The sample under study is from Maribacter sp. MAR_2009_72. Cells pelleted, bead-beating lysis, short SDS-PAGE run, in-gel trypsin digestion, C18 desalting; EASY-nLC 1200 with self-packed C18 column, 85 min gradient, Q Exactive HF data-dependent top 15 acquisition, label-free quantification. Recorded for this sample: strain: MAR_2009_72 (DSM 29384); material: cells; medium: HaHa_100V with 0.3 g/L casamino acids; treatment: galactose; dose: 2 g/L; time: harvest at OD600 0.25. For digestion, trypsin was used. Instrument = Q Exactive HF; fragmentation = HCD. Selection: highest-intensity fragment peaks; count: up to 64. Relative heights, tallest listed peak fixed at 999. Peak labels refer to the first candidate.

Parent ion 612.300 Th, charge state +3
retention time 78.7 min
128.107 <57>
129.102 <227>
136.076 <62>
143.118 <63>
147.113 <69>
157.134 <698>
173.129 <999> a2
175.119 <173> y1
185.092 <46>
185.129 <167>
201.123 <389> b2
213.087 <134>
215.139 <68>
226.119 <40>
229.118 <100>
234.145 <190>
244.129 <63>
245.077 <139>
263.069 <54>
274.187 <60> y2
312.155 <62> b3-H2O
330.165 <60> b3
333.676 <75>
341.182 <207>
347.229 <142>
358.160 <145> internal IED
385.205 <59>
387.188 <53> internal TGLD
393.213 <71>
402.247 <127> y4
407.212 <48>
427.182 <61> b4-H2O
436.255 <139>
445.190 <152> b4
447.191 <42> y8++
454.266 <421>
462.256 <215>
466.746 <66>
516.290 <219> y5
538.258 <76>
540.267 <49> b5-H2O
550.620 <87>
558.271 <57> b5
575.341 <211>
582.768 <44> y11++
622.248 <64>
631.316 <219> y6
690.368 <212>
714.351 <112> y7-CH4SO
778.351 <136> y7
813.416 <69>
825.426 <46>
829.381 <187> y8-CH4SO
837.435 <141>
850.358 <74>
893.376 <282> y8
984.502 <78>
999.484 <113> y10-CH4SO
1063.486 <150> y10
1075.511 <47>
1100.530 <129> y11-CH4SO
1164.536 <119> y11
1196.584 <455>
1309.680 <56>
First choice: SIEDILTGLDM[+15.9949]DNGAVR
Chance of being right: 99%
PTMs: oxidation on M11
Chemical formula: C75H127N21O30S
Monoisotopic mass: 1833.8778 Da
Share of listed intensity explained: 44%
Neutral mass: 1833.878 Da
Residues the ladder does not order: S1-I2, G8-L9, G14-A15
Another precursor seems to contribute: ALPDKLPDFFDIDISK (3+, m/z 611.99): y1 147.113, b2 185.129, y2 234.145, y3 347.229, y4 462.256, y5 575.341, y6 690.368, y7 837.435, y8 984.502, y10 1196.584